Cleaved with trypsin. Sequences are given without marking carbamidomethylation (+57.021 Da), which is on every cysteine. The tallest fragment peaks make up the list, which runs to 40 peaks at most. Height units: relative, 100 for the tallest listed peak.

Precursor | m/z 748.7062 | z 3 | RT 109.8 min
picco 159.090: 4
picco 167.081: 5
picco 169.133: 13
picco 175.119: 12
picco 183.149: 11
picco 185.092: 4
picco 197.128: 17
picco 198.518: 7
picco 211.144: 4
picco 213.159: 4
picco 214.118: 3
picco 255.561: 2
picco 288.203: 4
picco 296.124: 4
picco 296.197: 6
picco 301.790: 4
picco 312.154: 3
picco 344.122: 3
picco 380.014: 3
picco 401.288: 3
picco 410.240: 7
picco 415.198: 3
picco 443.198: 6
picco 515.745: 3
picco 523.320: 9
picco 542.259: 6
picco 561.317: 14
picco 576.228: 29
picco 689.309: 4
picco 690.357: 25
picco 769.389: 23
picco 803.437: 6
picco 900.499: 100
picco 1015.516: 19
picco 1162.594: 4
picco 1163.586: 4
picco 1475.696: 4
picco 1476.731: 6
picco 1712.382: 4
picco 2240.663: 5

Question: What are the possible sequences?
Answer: MDPVVNLPSEFDPLECILR
Match probability: 0.99

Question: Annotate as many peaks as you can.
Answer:
mz,ion
175.12,y1+ +R
288.20,y2+ +L
401.29,y3+ +I
561.32,y4+ +C
690.36,y5+ +E
803.44,y6+ +L
900.50,y7+ +P
1015.52,y8+ +D
1162.59,y9+ +F
1475.70,y12+ +PSE
344.12,b3+ +MDP
443.20,b4+ +V
542.26,b5+ +V
769.39,b7+ +NL
415.20,a4+
167.08,int(PS-H2O)
169.13,int(PV-CO)
183.15,int(LP-CO)
185.09,int(PS)
197.13,int(PV)
211.14,int(LP)
214.12,int(VN)
296.20,int(PVV)
312.15,int(DPV)
410.24,int(PVVN)
523.32,int(PVVNL)
576.23,int(PSEFD)